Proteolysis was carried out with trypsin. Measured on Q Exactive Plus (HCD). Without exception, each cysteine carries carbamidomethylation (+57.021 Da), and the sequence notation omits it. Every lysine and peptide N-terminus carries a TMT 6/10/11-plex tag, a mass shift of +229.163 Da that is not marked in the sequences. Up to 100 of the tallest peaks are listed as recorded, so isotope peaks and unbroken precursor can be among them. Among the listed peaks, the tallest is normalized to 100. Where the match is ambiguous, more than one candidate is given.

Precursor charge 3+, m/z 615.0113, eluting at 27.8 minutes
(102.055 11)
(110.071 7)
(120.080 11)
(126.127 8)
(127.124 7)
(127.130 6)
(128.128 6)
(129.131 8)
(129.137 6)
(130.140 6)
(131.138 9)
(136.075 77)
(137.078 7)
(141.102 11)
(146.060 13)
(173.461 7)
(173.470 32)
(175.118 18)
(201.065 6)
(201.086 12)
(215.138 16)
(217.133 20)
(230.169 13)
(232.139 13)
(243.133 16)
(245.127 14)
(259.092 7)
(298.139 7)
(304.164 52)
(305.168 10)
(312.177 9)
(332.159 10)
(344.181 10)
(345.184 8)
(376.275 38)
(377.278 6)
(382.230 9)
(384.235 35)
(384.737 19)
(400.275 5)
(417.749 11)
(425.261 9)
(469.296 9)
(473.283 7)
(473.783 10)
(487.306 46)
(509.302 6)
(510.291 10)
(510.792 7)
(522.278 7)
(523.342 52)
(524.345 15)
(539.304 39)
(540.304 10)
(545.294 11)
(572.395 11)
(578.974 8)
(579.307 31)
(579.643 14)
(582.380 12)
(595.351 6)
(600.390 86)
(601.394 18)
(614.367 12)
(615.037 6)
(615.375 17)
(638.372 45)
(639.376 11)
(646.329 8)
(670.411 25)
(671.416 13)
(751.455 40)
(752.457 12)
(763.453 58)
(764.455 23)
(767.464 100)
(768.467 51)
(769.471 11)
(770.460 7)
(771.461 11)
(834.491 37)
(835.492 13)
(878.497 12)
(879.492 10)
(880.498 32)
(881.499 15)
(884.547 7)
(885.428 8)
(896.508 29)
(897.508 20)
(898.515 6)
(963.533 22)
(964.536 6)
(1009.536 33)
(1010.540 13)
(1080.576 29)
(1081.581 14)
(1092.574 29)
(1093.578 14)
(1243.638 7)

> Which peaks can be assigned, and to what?
600.39 is b4, 136.08 is imm Y, 763.45 is b5, 487.31 is b3, 638.37 is y5, 751.46 is y6, 539.30 is y4, 834.49 is b6, 1009.54 is y8, 880.50 is y7, 1080.58 is y9, 1092.57 is b8, 764.46 is b5 13C, 963.53 is b7, 601.39 is b4 13C, 175.12 is y1, 215.14 is internal-EL-28, 243.13 is internal-EL, 881.50 is y7 13C, 1081.58 is y9 13C, 1093.58 is b8 13C, 835.49 is b6 13C, 230.17 is cleaved tag, 1010.54 is y8 13C, 752.46 is y6 13C, 582.38 is b4-18, 201.09 is internal-AE, 102.06 is imm E, 639.38 is y5 13C, 572.40 is a4, 540.30 is y4 13C, 312.18 is y2, 469.30 is b3-18, 131.14 is reporter, 425.26 is y3, 126.13 is reporter, 129.13 is reporter, 127.12 is reporter, 259.09 is internal-EE, 137.08 is imm Y 13C, 110.07 is imm H, 522.28 is y4-17, 1243.64 is y10, 127.13 is reporter, 129.14 is reporter, 128.13 is reporter, 130.14 is reporter, 964.54 is b7 13C, 400.28 is b2

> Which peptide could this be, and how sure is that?
AVSIYAEELVNLHR, near certain

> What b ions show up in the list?
b2, b3, b4, b5, b6, b7 and b8.

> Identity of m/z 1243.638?
What appears at m/z 1243.638 is y10, namely the last 10 residues (YAEELVNLHR), charge 1+.